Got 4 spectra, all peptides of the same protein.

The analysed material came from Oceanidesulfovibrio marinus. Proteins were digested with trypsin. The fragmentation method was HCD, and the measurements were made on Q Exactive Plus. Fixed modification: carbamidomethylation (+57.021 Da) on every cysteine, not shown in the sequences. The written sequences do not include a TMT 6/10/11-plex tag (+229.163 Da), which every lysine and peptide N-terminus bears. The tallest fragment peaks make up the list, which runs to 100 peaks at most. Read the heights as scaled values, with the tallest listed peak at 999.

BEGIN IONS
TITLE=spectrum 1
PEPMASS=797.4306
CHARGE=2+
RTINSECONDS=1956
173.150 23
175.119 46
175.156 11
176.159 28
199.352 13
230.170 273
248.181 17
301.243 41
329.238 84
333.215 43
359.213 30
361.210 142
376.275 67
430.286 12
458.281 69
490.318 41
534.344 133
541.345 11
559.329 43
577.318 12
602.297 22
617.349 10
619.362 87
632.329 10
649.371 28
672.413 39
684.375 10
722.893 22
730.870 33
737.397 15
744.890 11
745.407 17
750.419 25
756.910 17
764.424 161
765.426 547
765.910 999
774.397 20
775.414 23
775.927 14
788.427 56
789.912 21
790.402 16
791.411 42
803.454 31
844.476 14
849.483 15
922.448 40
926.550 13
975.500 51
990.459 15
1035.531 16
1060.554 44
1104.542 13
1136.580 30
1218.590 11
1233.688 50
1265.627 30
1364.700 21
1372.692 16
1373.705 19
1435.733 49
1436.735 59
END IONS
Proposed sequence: VETLMGDENK 99%
Ion assignments:
230.170 → whole tag
301.243 → a1
329.238 → b1
376.275 → y1
430.286 → a2
458.281 → b2
490.318 → y2
559.329 → b3
619.362 → y3
672.413 → b4
788.427 → p-18(2+)
791.411 → y5
803.454 → b5
922.448 → y6
975.500 → b7
1035.531 → y7
1104.542 → b8
1136.580 → y8
1218.590 → b9
1265.627 → y9

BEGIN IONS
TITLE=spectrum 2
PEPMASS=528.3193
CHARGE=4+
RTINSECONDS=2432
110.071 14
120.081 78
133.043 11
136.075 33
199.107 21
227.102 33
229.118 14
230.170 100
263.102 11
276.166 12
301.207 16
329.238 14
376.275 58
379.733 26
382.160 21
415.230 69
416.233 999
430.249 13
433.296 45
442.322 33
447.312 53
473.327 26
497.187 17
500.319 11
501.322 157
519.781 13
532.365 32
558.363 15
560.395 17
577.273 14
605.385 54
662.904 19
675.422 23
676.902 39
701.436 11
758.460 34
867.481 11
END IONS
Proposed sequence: VLYFDQKPEVGK 99%
Ion assignments:
120.081 → immonium F
136.075 → immonium Y
230.170 → whole tag
329.238 → b1
376.275 → y1
379.733 → y5(2+)
433.296 → y2
442.322 → b2
532.365 → y3
558.363 → y6(2+)
605.385 → b3
676.902 → b7(2+)
758.460 → y5
867.481 → b5

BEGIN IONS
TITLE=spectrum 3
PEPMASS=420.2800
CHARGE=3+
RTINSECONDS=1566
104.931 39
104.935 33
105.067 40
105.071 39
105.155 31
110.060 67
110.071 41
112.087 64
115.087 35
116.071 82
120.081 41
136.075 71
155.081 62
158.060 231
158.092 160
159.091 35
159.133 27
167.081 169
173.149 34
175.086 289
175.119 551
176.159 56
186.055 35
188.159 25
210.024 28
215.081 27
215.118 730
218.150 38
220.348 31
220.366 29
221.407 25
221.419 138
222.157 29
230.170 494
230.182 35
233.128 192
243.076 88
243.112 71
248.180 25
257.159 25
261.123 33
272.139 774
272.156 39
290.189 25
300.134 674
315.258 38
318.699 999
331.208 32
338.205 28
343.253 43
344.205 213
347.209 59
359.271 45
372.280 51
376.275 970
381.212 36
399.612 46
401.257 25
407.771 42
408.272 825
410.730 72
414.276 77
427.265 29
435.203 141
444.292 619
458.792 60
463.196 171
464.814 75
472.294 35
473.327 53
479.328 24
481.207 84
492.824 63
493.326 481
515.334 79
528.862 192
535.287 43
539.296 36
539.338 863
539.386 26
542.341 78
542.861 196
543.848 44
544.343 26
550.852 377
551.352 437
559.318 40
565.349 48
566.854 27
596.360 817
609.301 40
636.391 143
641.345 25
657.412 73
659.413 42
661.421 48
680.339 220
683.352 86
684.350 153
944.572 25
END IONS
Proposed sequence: IKDLGVR 99%
Ion assignments:
112.087 → immonium R-17
158.092 → y1-17
175.119 → y1
230.170 → whole tag
257.159 → y2-17
315.258 → a1
331.208 → y3
343.253 → b1
408.272 → b3(2+)
414.276 → p-18(3+)
427.265 → y4-17
444.292 → y4
458.792 → y6(2+)
464.814 → b4(2+)
493.326 → b5(2+)
542.861 → b6(2+)
559.318 → y5

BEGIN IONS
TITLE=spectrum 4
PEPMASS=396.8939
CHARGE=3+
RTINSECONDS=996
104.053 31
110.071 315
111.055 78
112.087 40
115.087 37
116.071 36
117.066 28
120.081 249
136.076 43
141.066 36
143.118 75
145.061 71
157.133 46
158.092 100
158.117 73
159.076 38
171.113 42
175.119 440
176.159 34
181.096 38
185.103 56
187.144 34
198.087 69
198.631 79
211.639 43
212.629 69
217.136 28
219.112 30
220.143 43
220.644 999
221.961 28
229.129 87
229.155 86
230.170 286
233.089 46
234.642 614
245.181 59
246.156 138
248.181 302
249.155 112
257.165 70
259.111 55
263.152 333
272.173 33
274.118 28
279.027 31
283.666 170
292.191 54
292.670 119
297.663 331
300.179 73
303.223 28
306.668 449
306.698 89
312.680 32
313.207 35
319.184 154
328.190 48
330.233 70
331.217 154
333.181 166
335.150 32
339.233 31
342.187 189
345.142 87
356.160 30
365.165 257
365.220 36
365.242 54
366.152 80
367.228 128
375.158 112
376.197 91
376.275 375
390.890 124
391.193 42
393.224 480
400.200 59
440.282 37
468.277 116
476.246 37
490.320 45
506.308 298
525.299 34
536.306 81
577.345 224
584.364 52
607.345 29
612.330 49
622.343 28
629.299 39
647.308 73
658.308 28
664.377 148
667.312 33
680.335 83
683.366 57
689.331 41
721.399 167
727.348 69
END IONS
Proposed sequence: THGSALFAR 99%
Ion assignments:
110.071 → immonium H
112.087 → immonium R-17
117.066 → GS-28 internal
120.081 → immonium F
141.066 → SA-18 internal
145.061 → GS internal
158.092 → y1-17
159.076 → SA internal
175.119 → y1
219.112 → FA internal
229.129 → y2-17
230.170 → whole tag
234.642 → b2(2+)
246.156 → y2
263.152 → b3(2+)
297.663 → b4-18(2+)
303.223 → a1
306.668 → b4(2+)
331.217 → b1
333.181 → b5-18(2+)
342.187 → b5(2+)
376.197 → y3-17
390.890 → p-18(3+)
393.224 → y3
440.282 → a2
468.277 → b2
506.308 → y4
525.299 → b3
577.345 → y5
612.330 → b4
664.377 → y6
683.366 → b5
721.399 → y7

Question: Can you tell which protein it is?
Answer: Polyribonucleotide nucleotidyltransferase (pnp, A0ABX6NLN8).

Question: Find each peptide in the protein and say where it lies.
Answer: IKDLGVR (316-322), THGSALFAR (344-352), VETLMGDENK (372-381), VLYFDQKPEVGK (618-629).

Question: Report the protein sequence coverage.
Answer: 38 of its 757 residues (5%).